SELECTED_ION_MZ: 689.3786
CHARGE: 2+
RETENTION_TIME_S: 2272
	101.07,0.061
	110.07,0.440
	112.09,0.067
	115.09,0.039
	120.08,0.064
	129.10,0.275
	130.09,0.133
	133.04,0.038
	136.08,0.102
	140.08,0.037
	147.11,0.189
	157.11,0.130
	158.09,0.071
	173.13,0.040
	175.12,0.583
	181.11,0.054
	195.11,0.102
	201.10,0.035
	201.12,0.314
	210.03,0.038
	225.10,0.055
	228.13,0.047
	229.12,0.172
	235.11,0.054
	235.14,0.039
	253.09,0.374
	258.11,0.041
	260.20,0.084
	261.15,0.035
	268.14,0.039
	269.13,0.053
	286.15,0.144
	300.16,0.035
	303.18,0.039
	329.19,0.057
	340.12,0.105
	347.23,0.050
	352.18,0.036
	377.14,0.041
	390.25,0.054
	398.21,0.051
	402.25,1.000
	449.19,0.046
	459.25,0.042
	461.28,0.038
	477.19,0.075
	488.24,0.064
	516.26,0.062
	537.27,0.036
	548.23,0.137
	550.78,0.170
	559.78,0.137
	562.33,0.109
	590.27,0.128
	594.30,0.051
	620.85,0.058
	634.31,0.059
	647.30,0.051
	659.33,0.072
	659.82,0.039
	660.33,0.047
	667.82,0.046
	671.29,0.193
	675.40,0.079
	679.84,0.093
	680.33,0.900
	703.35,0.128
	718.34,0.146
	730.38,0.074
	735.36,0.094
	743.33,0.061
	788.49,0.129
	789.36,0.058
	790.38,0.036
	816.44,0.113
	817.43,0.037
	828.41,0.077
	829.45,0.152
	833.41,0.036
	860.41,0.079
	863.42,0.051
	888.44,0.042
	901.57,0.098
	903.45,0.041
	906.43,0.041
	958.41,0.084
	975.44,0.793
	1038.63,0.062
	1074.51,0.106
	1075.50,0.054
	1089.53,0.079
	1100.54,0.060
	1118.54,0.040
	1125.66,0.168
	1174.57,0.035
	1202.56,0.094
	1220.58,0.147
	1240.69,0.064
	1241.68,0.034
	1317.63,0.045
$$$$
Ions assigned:
147.11,y(1)+
260.20,y(2)+
347.23,y(3)+
461.28,y(4)+
562.33,y(5)+
675.40,y(6)+
788.49,y(7)+
901.57,y(8)+
1038.63,y(9)+
1125.66,y(10)+
1240.69,y(11)+
620.85,y(11)++
253.09,b(2)+
340.12,b(3)+
477.19,b(4)+
590.27,b(5)+
703.35,b(6)+
352.18,b(6)++
816.44,b(7)+
459.25,b(8)++
516.26,b(9)++
1118.54,b(10)+
559.78,b(10)++
129.10,y(1)-H2O+
130.09,y(1)-NH3+
1100.54,b(10)-H2O+
550.78,b(10)-H2O++
225.10,a(2)+
449.19,a(4)+
110.07,Imm-H
Best hit: HDSHLLITNSIK - 0.99
Modified residues: none
Bonds covered: 11 of 11
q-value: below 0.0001
From protein: AP-1 complex subunit gamma-like 2 (Ap1g2, O88512)
Residues: 98-109
Observed mass: 1376.743 Da
Probable co-eluting peptide: RMMEVAAADVQR/2 at m/z 688.84, with y(1)+ 175.12, y(2)+ 303.18, y(3)+ 402.25, b(4)+ 548.23, b(5)+ 647.30, b(6)+ 718.34, y(8)+ 829.45, b(8)+ 860.41, b(9)+ 975.44, b(10)+ 1074.51, y(10)+ 1089.53, b(11)+ 1202.56, y(11)+ 1220.58

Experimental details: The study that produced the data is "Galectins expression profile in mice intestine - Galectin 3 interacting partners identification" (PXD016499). Species: Mus musculus. The sample: strain: C57BL/6; material: jejunum enterocytes. The proteins had been digested by trypsin. Fragmented by HCD.